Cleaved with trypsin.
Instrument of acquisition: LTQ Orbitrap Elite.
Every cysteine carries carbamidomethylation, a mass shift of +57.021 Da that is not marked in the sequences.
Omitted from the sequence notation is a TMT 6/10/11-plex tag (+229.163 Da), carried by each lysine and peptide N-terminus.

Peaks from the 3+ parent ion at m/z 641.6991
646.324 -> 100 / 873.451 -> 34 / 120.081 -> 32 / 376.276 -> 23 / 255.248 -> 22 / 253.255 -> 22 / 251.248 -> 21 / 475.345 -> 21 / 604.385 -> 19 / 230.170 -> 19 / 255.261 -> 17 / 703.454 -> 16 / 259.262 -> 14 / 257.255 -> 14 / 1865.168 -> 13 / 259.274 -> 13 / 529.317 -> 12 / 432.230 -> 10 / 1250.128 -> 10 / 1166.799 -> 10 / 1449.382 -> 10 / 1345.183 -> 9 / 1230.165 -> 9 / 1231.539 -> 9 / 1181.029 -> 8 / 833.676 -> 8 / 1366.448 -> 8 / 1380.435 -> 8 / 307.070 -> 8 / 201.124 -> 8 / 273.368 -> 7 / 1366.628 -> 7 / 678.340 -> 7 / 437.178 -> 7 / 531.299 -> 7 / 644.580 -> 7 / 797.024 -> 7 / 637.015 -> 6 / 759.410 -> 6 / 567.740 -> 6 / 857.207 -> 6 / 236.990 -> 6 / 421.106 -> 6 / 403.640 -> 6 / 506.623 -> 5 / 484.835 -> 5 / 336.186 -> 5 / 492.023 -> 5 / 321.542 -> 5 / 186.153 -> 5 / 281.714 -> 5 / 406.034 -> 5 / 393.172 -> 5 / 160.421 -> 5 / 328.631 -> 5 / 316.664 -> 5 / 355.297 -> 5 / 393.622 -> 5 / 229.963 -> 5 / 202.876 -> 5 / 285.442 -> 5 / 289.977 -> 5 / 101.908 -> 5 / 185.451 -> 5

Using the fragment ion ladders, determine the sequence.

The precursor at m/z 641.6991, charge 3+, has a neutral mass of 1922.075 Da.

y ladder (C-terminus first), start = water + proton (19.018):
y1 376.276: +357.258 = K(+229.16)
y2 475.345: +99.069 = V
y3 604.385: +129.040 = E
y4 703.454: +99.069 = V
Last y ion to whole peptide (MH+): 1219.63 = an open gap

Reading the b ions from the N-terminus, with a proton (1.007) as the start:
b2 432.230: +431.223 = a gap, perhaps A + M, or D + S, after taking off the terminal +229.16
b3 531.299: +99.069 = V
b4 646.324: +115.025 = D
b5 759.410: +113.086 = L/I
b6 873.451: +114.041 = N

From b 873.451, y 703.454 and the neutral mass: 347.19 = an open gap

These singly charged ions give only part of the sequence: [gap 431.223]VDLN[gap 347.19]VEVK. Read L as L or I.

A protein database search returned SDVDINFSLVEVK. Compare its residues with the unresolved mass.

431.223 Da is (tmt)-SD, whose residues add up to 431.222.
347.19 Da is FSL, whose residues add up to 347.185.
The whole peptide comes to 1922.077 Da, against 1922.075 measured.

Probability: 99%
Peak annotations: 120.081 immonium F, 230.170 whole tag, 376.276 y1, 432.230 b2, 475.345 y2, 531.299 b3, 604.385 y3, 646.324 b4, 703.454 y4, 759.410 b5, 873.451 b6